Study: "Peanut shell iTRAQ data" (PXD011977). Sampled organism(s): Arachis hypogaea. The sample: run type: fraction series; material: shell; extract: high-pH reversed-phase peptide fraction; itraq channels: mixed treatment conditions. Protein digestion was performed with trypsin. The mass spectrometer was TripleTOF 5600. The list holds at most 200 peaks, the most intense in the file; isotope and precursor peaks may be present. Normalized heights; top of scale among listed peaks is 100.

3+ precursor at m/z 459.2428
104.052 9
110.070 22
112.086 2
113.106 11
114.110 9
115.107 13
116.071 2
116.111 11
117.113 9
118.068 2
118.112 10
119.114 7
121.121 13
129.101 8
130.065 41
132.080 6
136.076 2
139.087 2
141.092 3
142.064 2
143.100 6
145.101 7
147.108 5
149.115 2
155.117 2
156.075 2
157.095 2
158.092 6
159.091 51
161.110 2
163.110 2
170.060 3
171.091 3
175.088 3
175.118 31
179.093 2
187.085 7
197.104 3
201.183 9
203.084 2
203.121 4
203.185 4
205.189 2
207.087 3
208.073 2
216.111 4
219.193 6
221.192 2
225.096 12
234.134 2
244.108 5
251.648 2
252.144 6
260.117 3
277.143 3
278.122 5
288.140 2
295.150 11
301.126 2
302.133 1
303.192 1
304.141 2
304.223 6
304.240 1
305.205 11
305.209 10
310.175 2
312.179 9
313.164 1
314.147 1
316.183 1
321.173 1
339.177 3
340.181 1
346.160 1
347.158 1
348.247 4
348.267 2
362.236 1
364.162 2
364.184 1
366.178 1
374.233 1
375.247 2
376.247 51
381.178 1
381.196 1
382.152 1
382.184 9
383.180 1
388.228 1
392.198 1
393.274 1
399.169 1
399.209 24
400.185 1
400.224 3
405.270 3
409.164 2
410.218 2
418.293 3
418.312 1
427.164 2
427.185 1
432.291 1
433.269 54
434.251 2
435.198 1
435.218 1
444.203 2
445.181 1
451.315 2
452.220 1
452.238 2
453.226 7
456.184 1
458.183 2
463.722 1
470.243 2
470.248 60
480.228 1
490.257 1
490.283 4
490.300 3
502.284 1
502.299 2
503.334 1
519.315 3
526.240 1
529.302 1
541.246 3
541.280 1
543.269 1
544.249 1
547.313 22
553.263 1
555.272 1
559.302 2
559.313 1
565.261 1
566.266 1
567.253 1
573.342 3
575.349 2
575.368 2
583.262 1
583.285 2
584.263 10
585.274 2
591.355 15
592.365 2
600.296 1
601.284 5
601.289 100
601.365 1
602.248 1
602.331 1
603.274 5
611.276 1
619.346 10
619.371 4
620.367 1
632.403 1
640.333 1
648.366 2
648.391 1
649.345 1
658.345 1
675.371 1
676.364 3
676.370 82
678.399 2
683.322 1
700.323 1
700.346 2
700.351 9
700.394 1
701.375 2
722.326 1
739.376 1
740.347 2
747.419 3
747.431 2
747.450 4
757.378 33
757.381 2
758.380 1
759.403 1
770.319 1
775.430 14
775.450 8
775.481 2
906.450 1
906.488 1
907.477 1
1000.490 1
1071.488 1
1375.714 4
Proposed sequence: [iTRAQ8plex]-AGWGVMASHR
Conf.: very strong, 99%
Also possible: none found
Modifications: an iTRAQ 8-plex tag on the N-terminus | Molecular formula: C53[13C]7H94N19[15N]O15S | Error: -4.9 ppm | Backbone bonds with an ion: 9 of 9 | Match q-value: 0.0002 | Neutral mass: 1374.707 Da
Labelled peaks:
| m/z | ion |
|---|---|
| 175.118 | y(1) |
| 312.179 | y(2) |
| 399.209 | y(3) |
| 470.248 | y(4) |
| 601.289 | y(5) |
| 700.351 | y(6) |
| 757.378 | y(7) |
| 1000.490 | y(9) |
| 376.247 | b(1) |
| 433.269 | b(2) |
| 619.346 | b(3) |
| 676.370 | b(4) |
| 775.450 | b(5) |
| 906.488 | b(6) |
| 158.092 | y(1)-NH3 |
| 295.150 | y(2)-NH3 |
| 381.196 | y(3)-H2O |
| 382.184 | y(3)-NH3 |
| 452.238 | y(4)-H2O |
| 453.226 | y(4)-NH3 |
| 583.285 | y(5)-H2O |
| 584.263 | y(5)-NH3 |
| 683.322 | y(6)-NH3 |
| 739.376 | y(7)-H2O |
| 740.347 | y(7)-NH3 |
| 463.722 | y(8)-NH3(2+) |
| 348.247 | a(1) |
| 405.270 | a(2) |
| 591.355 | a(3) |
| 1375.714 | precursor |
| 129.101 | internal GV-CO |
| 157.095 | internal GV |
| 175.088 | internal MA-CO |
| 197.104 | internal SH-CO |
| 203.084 | internal MA |
| 207.087 | internal SH-H2O |
| 216.111 | internal GW-CO |
| 225.096 | internal SH |
| 244.108 | internal GW |
| 288.140 | internal GVM |
| 104.052 | immonium M |
| 110.070 | immonium H |
| 112.086 | immonium R-NH3 |
| 159.091 | immonium W |
| 305.209 | whole tag |
| 113.106 | reporter ion |
| 114.110 | reporter ion |
| 115.107 | reporter ion |
| 116.111 | reporter ion |
| 117.113 | reporter ion |
| 118.112 | reporter ion |
| 119.114 | reporter ion |
| 121.121 | reporter ion |
| 758.380 | y(7) isotope |